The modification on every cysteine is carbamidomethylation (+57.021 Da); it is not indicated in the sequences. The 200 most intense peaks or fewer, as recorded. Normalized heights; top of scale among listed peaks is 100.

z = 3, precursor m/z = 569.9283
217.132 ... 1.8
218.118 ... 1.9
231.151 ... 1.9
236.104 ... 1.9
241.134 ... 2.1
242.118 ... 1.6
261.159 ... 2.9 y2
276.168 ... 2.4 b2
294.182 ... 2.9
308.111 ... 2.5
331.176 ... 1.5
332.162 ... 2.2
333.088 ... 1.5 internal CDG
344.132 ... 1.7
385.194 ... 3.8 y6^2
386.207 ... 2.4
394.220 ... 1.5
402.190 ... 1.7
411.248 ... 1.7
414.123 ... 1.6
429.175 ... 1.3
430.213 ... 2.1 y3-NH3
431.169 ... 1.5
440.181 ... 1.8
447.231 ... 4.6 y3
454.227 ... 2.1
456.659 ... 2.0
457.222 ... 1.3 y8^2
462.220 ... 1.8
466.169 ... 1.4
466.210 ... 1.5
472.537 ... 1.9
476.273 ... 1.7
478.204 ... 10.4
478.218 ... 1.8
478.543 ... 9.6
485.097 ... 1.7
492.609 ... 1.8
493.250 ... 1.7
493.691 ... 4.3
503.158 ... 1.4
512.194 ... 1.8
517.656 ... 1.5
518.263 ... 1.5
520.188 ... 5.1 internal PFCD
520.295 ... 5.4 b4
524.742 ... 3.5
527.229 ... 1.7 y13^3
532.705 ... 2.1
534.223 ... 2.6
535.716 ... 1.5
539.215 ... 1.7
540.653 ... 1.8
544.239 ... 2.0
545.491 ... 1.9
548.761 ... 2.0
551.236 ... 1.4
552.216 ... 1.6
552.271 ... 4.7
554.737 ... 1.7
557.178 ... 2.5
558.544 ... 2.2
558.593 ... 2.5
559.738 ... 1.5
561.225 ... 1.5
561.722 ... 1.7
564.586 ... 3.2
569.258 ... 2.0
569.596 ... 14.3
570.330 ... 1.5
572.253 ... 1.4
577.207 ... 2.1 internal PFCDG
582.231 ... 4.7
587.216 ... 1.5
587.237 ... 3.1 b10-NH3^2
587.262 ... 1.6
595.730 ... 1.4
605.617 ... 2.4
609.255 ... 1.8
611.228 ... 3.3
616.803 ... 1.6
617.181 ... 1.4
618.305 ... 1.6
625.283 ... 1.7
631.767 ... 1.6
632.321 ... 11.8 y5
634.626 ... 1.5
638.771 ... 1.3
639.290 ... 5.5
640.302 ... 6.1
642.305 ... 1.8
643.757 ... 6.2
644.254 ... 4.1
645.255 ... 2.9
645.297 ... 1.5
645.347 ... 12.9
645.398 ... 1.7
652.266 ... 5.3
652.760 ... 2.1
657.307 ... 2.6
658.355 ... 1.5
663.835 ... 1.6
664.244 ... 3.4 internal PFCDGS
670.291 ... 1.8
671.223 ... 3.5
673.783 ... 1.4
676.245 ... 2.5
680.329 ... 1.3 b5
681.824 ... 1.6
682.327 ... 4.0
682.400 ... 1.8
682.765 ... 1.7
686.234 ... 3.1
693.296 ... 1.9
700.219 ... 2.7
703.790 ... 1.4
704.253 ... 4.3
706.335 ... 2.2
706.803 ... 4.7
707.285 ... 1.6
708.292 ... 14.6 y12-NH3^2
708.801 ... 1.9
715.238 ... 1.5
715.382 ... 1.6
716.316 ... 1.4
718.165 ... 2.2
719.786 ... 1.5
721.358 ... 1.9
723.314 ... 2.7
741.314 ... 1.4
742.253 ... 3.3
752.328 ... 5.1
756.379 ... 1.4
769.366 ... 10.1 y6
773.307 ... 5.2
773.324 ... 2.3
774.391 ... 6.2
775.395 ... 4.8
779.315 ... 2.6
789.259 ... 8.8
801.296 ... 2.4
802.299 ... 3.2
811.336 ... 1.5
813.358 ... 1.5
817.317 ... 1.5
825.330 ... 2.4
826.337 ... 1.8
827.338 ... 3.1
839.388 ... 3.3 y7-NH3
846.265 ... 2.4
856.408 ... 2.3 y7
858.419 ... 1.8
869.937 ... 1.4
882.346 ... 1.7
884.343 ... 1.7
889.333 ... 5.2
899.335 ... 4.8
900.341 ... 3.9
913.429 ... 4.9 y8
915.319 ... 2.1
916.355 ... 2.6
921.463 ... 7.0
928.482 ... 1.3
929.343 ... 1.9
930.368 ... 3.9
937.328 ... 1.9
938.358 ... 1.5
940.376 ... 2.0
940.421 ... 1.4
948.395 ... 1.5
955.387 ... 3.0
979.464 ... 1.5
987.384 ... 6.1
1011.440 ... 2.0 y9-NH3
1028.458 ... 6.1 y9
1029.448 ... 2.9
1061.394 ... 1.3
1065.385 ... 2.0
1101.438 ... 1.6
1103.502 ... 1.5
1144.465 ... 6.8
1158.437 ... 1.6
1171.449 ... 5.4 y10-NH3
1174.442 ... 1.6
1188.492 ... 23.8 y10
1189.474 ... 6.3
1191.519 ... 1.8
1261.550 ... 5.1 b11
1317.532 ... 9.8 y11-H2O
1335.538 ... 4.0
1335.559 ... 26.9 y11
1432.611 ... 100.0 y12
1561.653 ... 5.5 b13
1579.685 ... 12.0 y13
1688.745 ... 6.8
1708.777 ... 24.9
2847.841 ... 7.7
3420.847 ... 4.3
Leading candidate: KFPFCDGSHNAWNK
Confidence in the match: secure
Competing matches: none
Mods: only the fixed ones
Chemical formula: C77H106N22O21S
Calculated mass: 1706.7624 Da
Precursor error: +0.4 ppm
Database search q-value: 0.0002

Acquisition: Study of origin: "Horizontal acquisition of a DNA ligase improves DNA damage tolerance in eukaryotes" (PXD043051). Derived from Adineta vaga. Recorded for this sample: material: whole animal soluble protein extract. The digesting enzyme was trypsin. Run on timsTOF Pro.